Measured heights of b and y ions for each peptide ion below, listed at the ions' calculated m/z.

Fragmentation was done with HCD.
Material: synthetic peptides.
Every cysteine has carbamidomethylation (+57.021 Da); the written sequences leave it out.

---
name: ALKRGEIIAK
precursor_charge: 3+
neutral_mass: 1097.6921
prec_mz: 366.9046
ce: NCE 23
peak_mz: [147.113, 185.128, 218.150, 328.198, 331.234, 384.740, 393.745, 441.282, 444.318, 457.793, 476.801, 514.335, 630.382, 655.389, 768.473, 881.557]
h: [13, 7, 7, 3, 4, 9, 6, 12, 2, 100, 8, 36, 1, 4, 11, 2]
assignment: ["y1", "b2", "y2", "b6++", "y3", "b7++", "y7++", "b8++", "y4", "y8++", "b9++", "y9++", "y6", "b6", "b7", "b8"]

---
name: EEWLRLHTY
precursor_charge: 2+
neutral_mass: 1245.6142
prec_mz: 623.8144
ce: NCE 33
peak_mz: [182.081, 259.092, 283.129, 345.190, 357.682, 401.732, 420.188, 445.172, 482.754, 494.772, 533.272, 558.256, 559.293, 689.373, 714.357, 802.457, 827.441, 964.500, 988.536, 1065.548, 1117.579]
h: [55, 48, 100, 2, 2, 1, 21, 18, 55, 29, 70, 3, 9, 37, 48, 42, 46, 51, 56, 2, 6]
assignment: ["y1", "b2", "y2", "y5++", "b5++", "y6++", "y3", "b3", "b7++", "y7++", "y4", "b4", "y8++", "y5", "b5", "y6", "b6", "b7", "y7", "b8", "y8"]

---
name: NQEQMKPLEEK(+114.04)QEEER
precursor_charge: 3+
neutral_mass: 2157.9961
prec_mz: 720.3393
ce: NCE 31
peak_mz: [175.119, 243.109, 304.162, 345.656, 372.151, 433.204, 466.725, 500.210, 531.247, 562.247, 595.768, 631.250, 652.310, 690.305, 700.836, 735.356, 759.345, 764.884, 830.404, 856.398, 894.433, 932.443, 958.955, 969.482, 1061.486, 1098.525, 1190.528, 1227.567, 1303.612, 1400.665]
h: [14, 52, 21, 2, 16, 15, 14, 9, 4, 30, 5, 5, 5, 50, 64, 3, 2, 43, 28, 5, 28, 24, 100, 3, 22, 5, 17, 7, 6, 48]
assignment: ["y1", "b2", "y2", "y5++", "b3", "y3", "y6++", "b4", "y7++", "y4", "y8++", "b5", "y9++", "y5", "y10++", "b11++", "b6", "y11++", "y12++", "b7", "y13++", "y6", "y14++", "b8", "y7", "b9", "y8", "b10", "y9", "y10"]

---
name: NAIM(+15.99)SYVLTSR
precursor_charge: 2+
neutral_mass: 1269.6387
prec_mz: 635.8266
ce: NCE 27
peak_mz: [175.119, 186.087, 262.151, 299.171, 363.199, 446.207, 476.283, 486.745, 533.239, 543.287, 575.351, 578.805, 696.302, 738.414, 795.371, 825.446, 972.482, 1085.566]
h: [3, 43, 8, 54, 18, 12, 25, 13, 2, 42, 26, 3, 2, 22, 3, 72, 100, 22]
assignment: ["y1", "b2", "y2", "b3", "y3", "b4", "y4", "y8++", "b5", "y9++", "y5", "y10++", "b6", "y6", "b7", "y7", "y8", "y9"]

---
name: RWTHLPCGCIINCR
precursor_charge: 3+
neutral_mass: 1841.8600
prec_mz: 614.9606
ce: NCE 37
peak_mz: [175.119, 291.151, 335.150, 347.693, 444.235, 449.193, 562.277, 575.252, 581.294, 584.761, 675.361, 694.378, 835.391, 892.413, 1052.443, 1149.496]
h: [38, 24, 7, 7, 18, 24, 39, 18, 100, 5, 28, 57, 16, 63, 63, 56]
assignment: ["y1", "b4++", "y2", "b5++", "b3", "y3", "y4", "y9++", "b4", "b9++", "y5", "b5", "y6", "y7", "y8", "y9"]

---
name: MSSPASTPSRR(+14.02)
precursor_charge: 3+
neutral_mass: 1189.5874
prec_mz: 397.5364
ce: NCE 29
peak_mz: [189.135, 219.080, 265.164, 306.112, 315.688, 359.204, 394.722, 443.249, 486.765, 529.320, 530.281, 630.368, 717.400, 788.437]
h: [11, 8, 4, 2, 2, 14, 26, 83, 61, 7, 100, 2, 4, 2]
assignment: ["y1", "b2", "y4++", "b3", "y5++", "y6++", "y7++", "y8++", "y9++", "y4", "y10++", "y5", "y6", "y7"]

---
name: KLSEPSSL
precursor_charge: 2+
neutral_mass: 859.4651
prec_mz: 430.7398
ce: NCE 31
peak_mz: [132.102, 219.134, 242.186, 329.218, 403.219, 458.261, 642.346, 729.378]
h: [100, 74, 12, 8, 22, 58, 23, 30]
assignment: ["y1", "y2", "b2", "b3", "y4", "b4", "b6", "b7"]

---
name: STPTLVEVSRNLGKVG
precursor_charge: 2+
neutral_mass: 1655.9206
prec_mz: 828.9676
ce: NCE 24
peak_mz: [189.087, 303.203, 360.224, 387.187, 500.271, 599.340, 734.928, 741.917, 791.452, 830.484, 929.553, 1058.595, 1070.584, 1157.664, 1270.748, 1297.711, 1354.733, 1468.848]
h: [5, 4, 9, 5, 5, 4, 100, 23, 79, 11, 5, 21, 7, 14, 5, 12, 5, 5]
assignment: ["b2", "y3", "y4", "b4", "b5", "b6", "y14++", "b14++", "b15++", "y8", "y9", "y10", "b10", "y11", "y12", "b12", "b13", "y14"]

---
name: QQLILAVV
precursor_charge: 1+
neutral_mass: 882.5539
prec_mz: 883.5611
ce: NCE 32
peak_mz: [217.155, 257.124, 370.208, 483.293, 596.377, 667.414, 766.482]
h: [5, 70, 100, 51, 16, 21, 8]
assignment: ["y2", "b2", "b3", "b4", "b5", "b6", "b7"]

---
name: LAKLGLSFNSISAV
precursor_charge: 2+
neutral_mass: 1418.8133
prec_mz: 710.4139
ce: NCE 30
peak_mz: [118.086, 185.128, 189.123, 276.155, 313.223, 426.307, 472.782, 483.329, 516.298, 596.413, 616.356, 651.874, 683.445, 830.513, 937.499, 944.556, 1031.588, 1144.672, 1231.704, 1306.737]
h: [61, 52, 100, 73, 22, 31, 20, 25, 55, 64, 24, 15, 31, 34, 9, 41, 75, 62, 33, 8]
assignment: ["y1", "b2", "y2", "y3", "b3", "b4", "b9++", "b5", "b10++", "b6", "b12++", "b13++", "b7", "b8", "y9", "b9", "b10", "b11", "b12", "y13"]